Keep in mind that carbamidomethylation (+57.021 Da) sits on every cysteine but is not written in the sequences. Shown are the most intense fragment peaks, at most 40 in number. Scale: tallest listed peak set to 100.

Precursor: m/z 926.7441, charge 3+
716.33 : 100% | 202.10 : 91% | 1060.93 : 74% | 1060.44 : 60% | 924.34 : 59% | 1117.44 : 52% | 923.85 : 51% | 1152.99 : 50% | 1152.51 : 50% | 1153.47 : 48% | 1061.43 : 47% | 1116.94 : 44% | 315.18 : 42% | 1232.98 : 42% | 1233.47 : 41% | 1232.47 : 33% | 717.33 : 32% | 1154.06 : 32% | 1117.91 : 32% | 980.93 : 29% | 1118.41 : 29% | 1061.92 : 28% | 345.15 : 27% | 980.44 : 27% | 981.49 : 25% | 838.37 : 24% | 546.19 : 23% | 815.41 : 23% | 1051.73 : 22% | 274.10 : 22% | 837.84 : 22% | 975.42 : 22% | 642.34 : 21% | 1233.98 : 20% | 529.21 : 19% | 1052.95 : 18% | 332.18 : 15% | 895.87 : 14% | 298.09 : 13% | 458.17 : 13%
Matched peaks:
- 716.33: y(6)
- 815.41: y(7)
- 975.42: y(8)
- 837.84: y(14) 2+
- 895.87: y(15) 2+
- 924.34: y(16) 2+
- 980.93: y(17) 2+
- 1060.93: y(18) 2+
- 1117.44: y(19) 2+
- 1152.99: y(20) 2+
- 1232.98: y(21) 2+
- 202.10: b(2)
- 315.18: b(3)
- 546.19: b(5)
- 1233.47: b(11)
- 1051.73: y(18)-H2O 2+
- 298.09: b(3)-NH3
- 458.17: b(4)-NH3
- 529.21: b(5)-NH3
- 642.34: b(6)-NH3
- 717.33: y(6) isotope
Peptide call: SNLCALCIGDEQGE(+14.02)NKCVPNSNER
Confidence: 0.35
Competing matches: SNLCALCIGDE(+14.02)QGENKCVPNSNER (prob. 0.35); SNLCALCIGDEQGENK(+14.02)CVPNSNER (prob. 0.10); SNLCALCIGD(+14.02)EQGENKCVPNSNER (prob. 0.05); something else (prob. 0.15)
The site of the modification is ambiguous.
From protein: Lactotransferrin (LTF, P02788)
Measured neutral mass: 2777.210 Da

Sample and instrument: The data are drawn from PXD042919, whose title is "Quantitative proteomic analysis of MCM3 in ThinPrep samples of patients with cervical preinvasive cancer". In terms of species, the sample is from Homo sapiens. Pilot clinical proteomics study testing whether proteins measured in residual ThinPrep cervical cytology samples (notably MCM3 and EVPL) can discriminate women with no lesion (NILM), ASC-US and low-grade lesion or worse (≥LSIL). These runs are the label-free DDA shotgun analyses of individual patient ThinPrep samples, measured in monthly batches on two Orbitrap instruments; targeted PRM was used for quantification. enzyme=trypsin. Fragment tolerance: 0.5 m/z.